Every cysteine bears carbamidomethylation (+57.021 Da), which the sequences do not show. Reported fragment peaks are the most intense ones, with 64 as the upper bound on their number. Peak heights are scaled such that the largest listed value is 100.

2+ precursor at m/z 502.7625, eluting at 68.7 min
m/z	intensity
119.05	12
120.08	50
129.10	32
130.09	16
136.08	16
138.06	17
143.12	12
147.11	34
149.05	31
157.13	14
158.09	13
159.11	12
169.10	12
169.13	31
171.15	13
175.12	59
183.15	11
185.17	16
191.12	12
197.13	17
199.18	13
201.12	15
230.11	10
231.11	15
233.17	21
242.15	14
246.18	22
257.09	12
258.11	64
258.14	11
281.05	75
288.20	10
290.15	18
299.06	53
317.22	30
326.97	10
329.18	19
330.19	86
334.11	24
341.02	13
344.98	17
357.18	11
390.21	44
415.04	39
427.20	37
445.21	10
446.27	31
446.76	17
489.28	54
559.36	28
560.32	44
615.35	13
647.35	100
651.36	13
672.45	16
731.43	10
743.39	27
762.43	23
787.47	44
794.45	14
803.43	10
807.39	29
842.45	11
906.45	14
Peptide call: (pyro)-QFVSAVTNR
ID confidence: 99%
Modifications: cyclisation to pyroglutamate on the N-terminus
Molecular formula: C44H69N13O14
Calculated monoisotopic mass: 1003.5087 Da
Share of listed intensity explained: 26%
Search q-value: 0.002
From protein: Conserved protein (Rv3850, P96227)
Residues: 166-174
Species: Mycobacterium tuberculosis
Neutral mass: 1003.510 Da
Order not fixed by the main ion series: Q1-V3, T7-N8
Peak labels: 175.12 y_1, 390.21 y_3, 489.28 y_4, 560.32 y_5, 647.35 y_6, 445.21 b_4, 158.09 y_1-NH3, 427.20 b_4-H2O, 231.11 a_2, 120.08 immonium F
Probably mixed in: AM(ox)DLILTGR (2+, m/z 503.27): 334.11 b_3, 559.36 y_5, 672.45 y_6, 787.47 y_7

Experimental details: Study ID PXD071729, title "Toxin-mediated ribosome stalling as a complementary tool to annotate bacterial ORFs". Sample from Mycobacterium tuberculosis H37Rv. The proteins were cleaved with trypsin. Source instrument: Orbitrap Eclipse.